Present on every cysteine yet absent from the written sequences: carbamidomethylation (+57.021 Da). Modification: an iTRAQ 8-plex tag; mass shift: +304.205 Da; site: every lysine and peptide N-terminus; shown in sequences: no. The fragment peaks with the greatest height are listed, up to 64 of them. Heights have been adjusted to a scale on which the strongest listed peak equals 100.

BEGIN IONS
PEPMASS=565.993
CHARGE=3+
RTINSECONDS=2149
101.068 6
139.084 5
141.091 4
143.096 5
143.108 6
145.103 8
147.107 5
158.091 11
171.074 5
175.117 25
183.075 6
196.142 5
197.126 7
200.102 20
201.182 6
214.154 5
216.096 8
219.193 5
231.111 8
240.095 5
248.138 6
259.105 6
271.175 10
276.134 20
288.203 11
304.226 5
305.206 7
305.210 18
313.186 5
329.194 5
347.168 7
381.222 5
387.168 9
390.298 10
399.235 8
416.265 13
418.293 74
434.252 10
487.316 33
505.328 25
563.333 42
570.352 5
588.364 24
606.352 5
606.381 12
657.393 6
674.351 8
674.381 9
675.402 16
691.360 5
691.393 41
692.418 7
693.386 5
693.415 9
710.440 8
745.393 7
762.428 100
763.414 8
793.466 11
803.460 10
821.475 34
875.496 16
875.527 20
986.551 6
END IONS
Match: LSTSQIAQFQIR, probability 99%
Modified residues: only the fixed ones | Bonds covered: 11 of 11 | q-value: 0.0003 | Organism: Felis catus | Neutral mass: 1694.957 Da
Explained peaks:
mz,ion
175.117,y1
288.203,y2
416.265,y3
563.333,y4
691.393,y5
762.428,y6
875.496,y7
418.293,b1
505.328,b2
606.381,b3
693.415,b4
821.475,b5
158.091,y1-NH3
271.175,y2-NH3
399.235,y3-NH3
674.351,y5-NH3
745.393,y6-NH3
986.551,y8-NH3
487.316,b2-H2O
588.364,b3-H2O
675.402,b4-H2O
803.460,b5-H2O
390.298,a1
276.134,int. QF
313.186,int. QIA

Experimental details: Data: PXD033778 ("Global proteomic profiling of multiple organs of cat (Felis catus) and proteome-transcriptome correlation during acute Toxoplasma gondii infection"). The sample material stems from Felis catus. The sample: time: 7 days post-infection. The protein sample was treated with trypsin for digestion. Acquisition instrument: TripleTOF 5600.